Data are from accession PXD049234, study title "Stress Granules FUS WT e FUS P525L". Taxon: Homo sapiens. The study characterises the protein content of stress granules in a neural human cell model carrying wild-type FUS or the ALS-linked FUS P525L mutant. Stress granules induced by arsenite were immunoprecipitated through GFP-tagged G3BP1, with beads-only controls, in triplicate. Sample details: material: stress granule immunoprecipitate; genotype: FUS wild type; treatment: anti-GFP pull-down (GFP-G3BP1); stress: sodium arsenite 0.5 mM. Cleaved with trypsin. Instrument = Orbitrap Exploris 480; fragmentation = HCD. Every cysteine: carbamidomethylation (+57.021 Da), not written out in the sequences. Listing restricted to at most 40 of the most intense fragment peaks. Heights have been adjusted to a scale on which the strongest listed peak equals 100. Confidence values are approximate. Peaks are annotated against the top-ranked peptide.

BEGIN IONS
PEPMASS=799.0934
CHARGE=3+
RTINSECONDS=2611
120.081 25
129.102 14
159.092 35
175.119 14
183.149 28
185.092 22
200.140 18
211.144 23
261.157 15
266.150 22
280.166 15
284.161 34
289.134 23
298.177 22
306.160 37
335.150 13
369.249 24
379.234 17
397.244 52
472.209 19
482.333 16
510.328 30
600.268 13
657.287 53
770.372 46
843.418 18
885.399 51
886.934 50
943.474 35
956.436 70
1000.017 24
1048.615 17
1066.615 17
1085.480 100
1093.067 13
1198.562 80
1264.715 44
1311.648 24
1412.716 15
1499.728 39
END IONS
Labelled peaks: 175.119 y1 +R, 335.150 y2 +C, 472.209 y3 +H, 600.268 y4 +Q, 657.287 y5 +G, 770.372 y6 +L, 885.399 y7 +D, 956.436 y8 +A, 1085.480 y9 +E, 1198.562 y10 +L, 1311.648 y11 +L, 1499.728 y13 +ST, 843.418 y15++ +SV, 886.934 y16++ +S, 943.474 y17++ +I, 1000.017 y18++ +L, 1093.067 y20++ +SV, 211.144 b2 +LP, 298.177 b3 +S, 397.244 b4 +V, 510.328 b5 +L, 280.166 b3-H2O, 379.234 b4-H2O, 1066.615 b11-H2O, 183.149 a2, 369.249 a4, 482.333 a5, 185.092 int. PS, 266.150 int. PSV-H2O, 284.161 int. PSV
Best match: LPSVLISSVSTLLEADLGQHCR
Match confidence: 99%
PTMs: only the fixed ones; Calculated monoisotopic mass: 2394.2577 Da; Mass error: +0.3 ppm; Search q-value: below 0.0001; Source protein: Unhealthy ribosome biogenesis protein 2 homolog (URB2, Q14146); Organism: Homo sapiens; Measured neutral mass: 2394.258 Da; Order not shown by the fragments: L1-P2, S8-V9, S10-T11